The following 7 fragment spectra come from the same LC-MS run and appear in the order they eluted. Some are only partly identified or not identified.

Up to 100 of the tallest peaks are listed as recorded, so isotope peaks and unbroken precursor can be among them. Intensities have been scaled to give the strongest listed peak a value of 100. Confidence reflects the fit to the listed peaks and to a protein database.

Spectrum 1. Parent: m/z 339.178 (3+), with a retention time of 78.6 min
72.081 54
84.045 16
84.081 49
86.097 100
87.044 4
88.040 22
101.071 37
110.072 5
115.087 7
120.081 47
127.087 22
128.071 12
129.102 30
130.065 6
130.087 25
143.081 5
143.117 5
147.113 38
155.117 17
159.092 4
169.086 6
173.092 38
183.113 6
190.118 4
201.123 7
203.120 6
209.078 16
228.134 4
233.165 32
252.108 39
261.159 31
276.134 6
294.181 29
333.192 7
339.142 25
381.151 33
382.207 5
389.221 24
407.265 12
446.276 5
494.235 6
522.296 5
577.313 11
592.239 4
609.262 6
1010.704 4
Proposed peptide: NHELDLFK
Estimated confidence: secure
Runners-up: none
Explained intensity: 60%; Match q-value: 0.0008; Protein's organism: Plasmodium berghei
Identified fragments:
84.045,immonium E-H2O
84.081,immonium K-NH3
86.097,immonium L/I
88.040,immonium D
110.072,immonium H
120.081,immonium F
129.102,y1-H2O
130.087,y1-NH3
147.113,y1
233.165,int(LF-CO)
252.108,b2
261.159,int(LF)
294.181,y2
381.151,b3
407.265,y3
494.235,b4
522.296,y4
592.239,b5-NH3
609.262,b5

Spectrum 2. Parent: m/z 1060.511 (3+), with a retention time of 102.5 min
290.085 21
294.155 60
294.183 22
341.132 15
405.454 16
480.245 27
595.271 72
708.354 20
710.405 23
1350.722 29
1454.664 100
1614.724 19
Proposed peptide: GHVLFRPTVSQQQSC(+57.02)PTC(+57.02)STSLLN(+0.98)GEFK
Estimated confidence: probable
Runners-up: none
Explained intensity: 88%; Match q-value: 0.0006
Identified fragments:
294.155,b3
294.183,y2
480.245,y4
595.271,y5
708.354,y6
710.405,b6
1350.722,b12
1454.664,y13
1614.724,y14

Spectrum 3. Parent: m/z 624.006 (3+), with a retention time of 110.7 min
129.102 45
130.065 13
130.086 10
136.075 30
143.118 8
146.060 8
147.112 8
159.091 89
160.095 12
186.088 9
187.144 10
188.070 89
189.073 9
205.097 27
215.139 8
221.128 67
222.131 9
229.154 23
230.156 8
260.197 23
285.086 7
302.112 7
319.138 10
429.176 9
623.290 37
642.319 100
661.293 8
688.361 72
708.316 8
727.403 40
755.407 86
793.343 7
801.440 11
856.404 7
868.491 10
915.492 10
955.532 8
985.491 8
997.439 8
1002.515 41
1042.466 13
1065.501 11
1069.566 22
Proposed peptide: REELNILSNIGQQDIK
Estimated confidence: secure
Runners-up: none
Explained intensity: 45%; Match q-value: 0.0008
Identified fragments:
129.102,y1-H2O
130.086,y1-NH3
147.112,y1
186.088,int(GQ)
260.197,y2
429.176,int(GQQD)
642.319,b5
688.361,y6
755.407,b6
801.440,y7
868.491,b7
915.492,y8
955.532,b8
985.491,y9-NH3
1002.515,y9
1069.566,b9

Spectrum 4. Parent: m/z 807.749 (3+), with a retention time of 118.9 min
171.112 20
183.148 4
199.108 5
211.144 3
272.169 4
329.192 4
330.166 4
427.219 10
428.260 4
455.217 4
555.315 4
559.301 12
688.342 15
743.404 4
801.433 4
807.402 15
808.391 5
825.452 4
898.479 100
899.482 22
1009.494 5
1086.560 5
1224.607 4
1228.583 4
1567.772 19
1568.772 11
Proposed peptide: GLEPTIDKPLEDSQPLEMVGPR
Estimated confidence: probable
Runners-up: none
Explained intensity: 83%; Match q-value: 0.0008
Identified fragments:
171.112,b2
183.148,int(PL-CO)
199.108,int(PT)
211.144,int(PL)
272.169,y2
329.192,y3
330.166,int(TID)
427.219,int(PTID)
428.260,y4
555.315,int(PTIDK)
559.301,y5
688.342,y6
801.433,y7
898.479,y8
899.482,y8 isotope
1567.772,y14
1568.772,y14 isotope

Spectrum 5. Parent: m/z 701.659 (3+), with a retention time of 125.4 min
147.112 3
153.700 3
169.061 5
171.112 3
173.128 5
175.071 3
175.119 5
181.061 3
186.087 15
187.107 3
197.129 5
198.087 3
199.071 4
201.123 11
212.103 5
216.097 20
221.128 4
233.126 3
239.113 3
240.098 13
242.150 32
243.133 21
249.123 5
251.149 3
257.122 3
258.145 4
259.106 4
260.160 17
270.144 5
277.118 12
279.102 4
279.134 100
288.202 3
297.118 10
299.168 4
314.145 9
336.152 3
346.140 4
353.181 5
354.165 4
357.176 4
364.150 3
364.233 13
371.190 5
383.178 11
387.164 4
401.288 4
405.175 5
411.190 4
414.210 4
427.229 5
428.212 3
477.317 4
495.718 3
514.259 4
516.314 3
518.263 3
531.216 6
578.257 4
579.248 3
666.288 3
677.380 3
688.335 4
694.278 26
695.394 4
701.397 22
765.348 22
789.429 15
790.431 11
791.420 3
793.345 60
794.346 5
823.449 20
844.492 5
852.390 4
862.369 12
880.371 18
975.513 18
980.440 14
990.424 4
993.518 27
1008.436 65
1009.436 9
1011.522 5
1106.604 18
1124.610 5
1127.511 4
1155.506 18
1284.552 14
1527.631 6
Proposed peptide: DSGRDYVSQFESSSLGQQL
Estimated confidence: probable
Runners-up: none
Explained intensity: 45%; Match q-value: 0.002
Identified fragments:
175.071,a2
242.150,y2-H2O
243.133,y2-NH3
258.145,int(SLG)
260.160,y2
314.145,int(GQQ)
346.140,int(FES-H2O)
364.150,int(FES)
371.190,y3-NH3
387.164,int(QFE-H2O)
405.175,int(QFE)
427.229,y4-H2O
428.212,y4-NH3
495.718,b9-H2O++
531.216,b5
578.257,b10++
666.288,a6
694.278,b6
765.348,a7
793.345,b7
794.346,b7 isotope
852.390,a8
862.369,b8-H2O
880.371,b8
980.440,a9
990.424,b9-H2O
1008.436,b9
1009.436,b9 isotope
1127.511,a10
1155.506,b10
1284.552,b11
1527.631,b14-H2O

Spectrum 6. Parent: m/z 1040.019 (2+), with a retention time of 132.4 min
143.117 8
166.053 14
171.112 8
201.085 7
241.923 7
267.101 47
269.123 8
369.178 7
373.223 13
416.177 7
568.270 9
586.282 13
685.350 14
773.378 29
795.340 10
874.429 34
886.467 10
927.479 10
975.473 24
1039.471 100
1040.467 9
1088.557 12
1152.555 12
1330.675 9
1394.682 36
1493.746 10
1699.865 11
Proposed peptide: VAEGTQVLELPFKGDDITM(+15.99)
Estimated confidence: probable
Runners-up: none
Explained intensity: 54%; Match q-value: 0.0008
Identified fragments:
143.117,a2
166.053,y1
171.112,b2
201.085,int(AE)
267.101,y2
373.223,int(PFK)
416.177,int(EGTQ)
568.270,b6-H2O
586.282,b6
685.350,b7
927.479,b9
975.473,y9-CH4SO
1088.557,y10-CH4SO
1152.555,y10
1394.682,y12
1493.746,y13
1699.865,b16

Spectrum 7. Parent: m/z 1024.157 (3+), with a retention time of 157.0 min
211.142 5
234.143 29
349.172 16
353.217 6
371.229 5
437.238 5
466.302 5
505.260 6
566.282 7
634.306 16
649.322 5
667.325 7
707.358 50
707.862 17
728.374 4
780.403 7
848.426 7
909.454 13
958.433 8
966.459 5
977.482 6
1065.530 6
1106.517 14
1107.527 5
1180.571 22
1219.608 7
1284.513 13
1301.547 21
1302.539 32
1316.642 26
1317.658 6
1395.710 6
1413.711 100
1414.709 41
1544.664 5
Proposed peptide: LGLSIDEDDNNDIELPPLEETIEGVDSK with an M+1 precursor
Estimated confidence: uncertain
Runners-up: LGLSIDEDDNN(+0.98)DIELPPLEETIEGVDSK - outside chance; LGLSIDEDDN(+0.98)NDIELPPLEETIEGVDSK - outside chance
Protein's organism: Plasmodium berghei
Identified fragments (best match):
211.142,int(LP)
234.143,y2
349.172,y3
353.217,b4-H2O
371.229,b4
437.238,int(ELPP)
466.302,b5-H2O
505.260,y5
566.282,int(PPLEE)
634.306,y6
667.325,int(PPLEET)
707.358,y13++
707.862,y13++ isotope
728.374,b7
848.426,y8
958.433,b9
977.482,y9
1106.517,y10
1107.527,y10 isotope
1219.608,y11
1284.513,b12-NH3
1301.547,b12
1302.539,b12 isotope
1316.642,y12
1395.710,y13-H2O
1413.711,y13
1414.709,y13 isotope

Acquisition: Cleavage enzyme: trypsin. Spectrometer: Q Exactive Plus.